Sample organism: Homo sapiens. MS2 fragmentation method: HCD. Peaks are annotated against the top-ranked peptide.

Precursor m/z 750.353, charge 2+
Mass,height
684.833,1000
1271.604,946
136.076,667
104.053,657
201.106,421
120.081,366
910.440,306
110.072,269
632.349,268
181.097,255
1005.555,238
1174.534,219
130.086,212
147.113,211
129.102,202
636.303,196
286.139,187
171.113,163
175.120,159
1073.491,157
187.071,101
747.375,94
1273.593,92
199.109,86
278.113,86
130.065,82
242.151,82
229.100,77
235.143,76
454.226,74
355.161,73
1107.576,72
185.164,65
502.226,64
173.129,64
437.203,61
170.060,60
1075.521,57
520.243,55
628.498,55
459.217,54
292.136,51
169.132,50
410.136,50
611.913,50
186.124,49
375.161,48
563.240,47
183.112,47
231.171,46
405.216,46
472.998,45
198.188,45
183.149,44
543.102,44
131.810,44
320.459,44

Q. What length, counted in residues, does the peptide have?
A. Its length is 12 residues.

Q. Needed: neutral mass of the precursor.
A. 1498.691 Da; that is (m/z − 1.00728) times 2.

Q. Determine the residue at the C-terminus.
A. Arginine, R.

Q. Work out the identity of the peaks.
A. y1 +R 175.120 | y5 632.349 | y6 +D 747.375 | y7 +Y 910.440 | y8 +Y 1073.491 | y9 +T 1174.534 | y10 +P 1271.604 | y10++ 636.303 | y11++ +P 684.833 | b2 +MP 229.100 | a2 201.106 | int(PT-CO) 171.113 | int(PT-H2O) 181.097 | int(DA) 187.071 | int(PT) 199.109 | imm(M) 104.053 | imm(Y) 136.076

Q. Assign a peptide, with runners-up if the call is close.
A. MPPTYYDAWSLR
How sure: 99%
Lower-ranked matches: none

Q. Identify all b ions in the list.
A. b2.

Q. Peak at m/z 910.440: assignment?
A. The peak at m/z 910.440 is assigned to y7, which represents the last 7 residues (YDAWSLR), charge 1+.